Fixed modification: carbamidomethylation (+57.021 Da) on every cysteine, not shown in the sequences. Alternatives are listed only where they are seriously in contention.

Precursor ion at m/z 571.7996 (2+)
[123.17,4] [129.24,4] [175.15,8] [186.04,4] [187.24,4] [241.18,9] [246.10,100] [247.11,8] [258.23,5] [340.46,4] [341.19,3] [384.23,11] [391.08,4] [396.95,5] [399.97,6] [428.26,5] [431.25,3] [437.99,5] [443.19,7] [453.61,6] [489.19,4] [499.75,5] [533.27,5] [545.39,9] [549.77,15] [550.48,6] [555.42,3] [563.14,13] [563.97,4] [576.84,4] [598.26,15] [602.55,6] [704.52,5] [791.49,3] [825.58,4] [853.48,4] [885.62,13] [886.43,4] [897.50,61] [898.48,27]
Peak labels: 175.15 y1 | 246.10 y2 | 545.39 y5 | 885.62 y8 | 258.23 b2 | 598.26 b5 | 897.50 b8 | 241.18 b2-17 | 563.14 prec-18^2 | 886.43 y8 isotope | 898.48 b8 isotope
Assignment: TRPQDAIDAR (high, 90%)
Monoisotopic mass: 1141.5840 Da
Precursor mass error: +0.6 ppm
Bonds covered: 4 of 9
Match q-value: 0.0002
Protein match: Thymidine phosphorylase (deoA, A0AAX3W9F8)
Residues: 368-377
Precursor neutral mass: 1141.585 Da
Order not shown by the fragments: T1-R2, P3-D5, A6-D8

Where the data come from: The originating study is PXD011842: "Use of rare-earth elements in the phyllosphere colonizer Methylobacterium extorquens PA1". Taxon: Methylorubrum extorquens PA1. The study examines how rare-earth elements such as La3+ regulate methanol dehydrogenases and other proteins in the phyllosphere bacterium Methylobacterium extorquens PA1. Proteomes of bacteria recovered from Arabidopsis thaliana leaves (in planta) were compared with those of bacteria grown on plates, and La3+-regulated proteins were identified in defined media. Conditions of this sample: strain: PA1; material: bacterial cells. Peptides were generated by digestion with trypsin. MS/MS on Orbitrap Fusion, fragmentation by HCD. Fragments were measured at unit resolution, so match them within 0.5 m/z.